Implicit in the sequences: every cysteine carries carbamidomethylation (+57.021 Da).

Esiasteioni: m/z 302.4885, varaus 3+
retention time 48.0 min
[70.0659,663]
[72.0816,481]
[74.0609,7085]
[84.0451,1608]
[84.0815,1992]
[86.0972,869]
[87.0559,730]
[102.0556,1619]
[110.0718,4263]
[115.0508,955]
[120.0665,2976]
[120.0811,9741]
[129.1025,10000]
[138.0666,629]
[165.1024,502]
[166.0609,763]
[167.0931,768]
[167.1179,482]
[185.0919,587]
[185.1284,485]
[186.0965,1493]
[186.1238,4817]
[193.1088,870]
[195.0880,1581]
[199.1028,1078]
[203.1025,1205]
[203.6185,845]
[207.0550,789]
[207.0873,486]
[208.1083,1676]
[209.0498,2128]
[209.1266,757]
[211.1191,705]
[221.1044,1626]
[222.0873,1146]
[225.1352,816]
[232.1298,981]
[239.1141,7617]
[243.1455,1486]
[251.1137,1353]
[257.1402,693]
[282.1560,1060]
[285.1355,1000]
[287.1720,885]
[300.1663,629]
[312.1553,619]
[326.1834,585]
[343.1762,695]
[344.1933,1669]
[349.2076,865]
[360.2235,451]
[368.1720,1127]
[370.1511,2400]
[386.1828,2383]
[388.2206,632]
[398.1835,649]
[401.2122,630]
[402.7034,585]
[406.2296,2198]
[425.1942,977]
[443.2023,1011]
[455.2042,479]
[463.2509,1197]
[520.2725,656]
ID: THFGGGKTT (prob. 99%)
Molecular formula: C39H60N12O13; Calculated mass: 904.4403 Da; Share of listed intensity explained: 63%; Cleavages seen: 8 of 8; Neutral mass: 904.444 Da
Fragment ions: 74.0609 [a(1)]; 84.0815 [immonium K-NH3]; 87.0559 [internal-GG-CO]; 102.0556 [y(1)-H2O]; 110.0718 [immonium H]; 115.0508 [internal-GG]; 120.0665 [y(1)]; 120.0811 [immonium F]; 186.1238 [internal-GK]; 203.1025 [y(2)-H2O]; 203.6185 [y(4)²⁺]; 211.1191 [a(2)]; 221.1044 [b(2)-H2O]; 232.1298 [y(5)²⁺]; 239.1141 [b(2)]; 243.1455 [internal-GGK]; 257.1402 [internal-HF-CO]; 285.1355 [internal-HF]; 287.1720 [internal-GKT]; 300.1663 [internal-GGGK]; 343.1762 [b(7)²⁺]; 344.1933 [internal-GGKT]; 349.2076 [y(3)]; 368.1720 [b(3)-H2O]; 386.1828 [b(3)]; 388.2206 [y(4)-H2O]; 402.7034 [y(8)²⁺]; 406.2296 [y(4)]; 425.1942 [b(4)-H2O]; 443.2023 [b(4)]; 463.2509 [y(5)]; 520.2725 [y(6)]

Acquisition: Species: Homo sapiens. Experimental condition: material: glioblastoma cell line cells. Method used for fragmentation: HCD.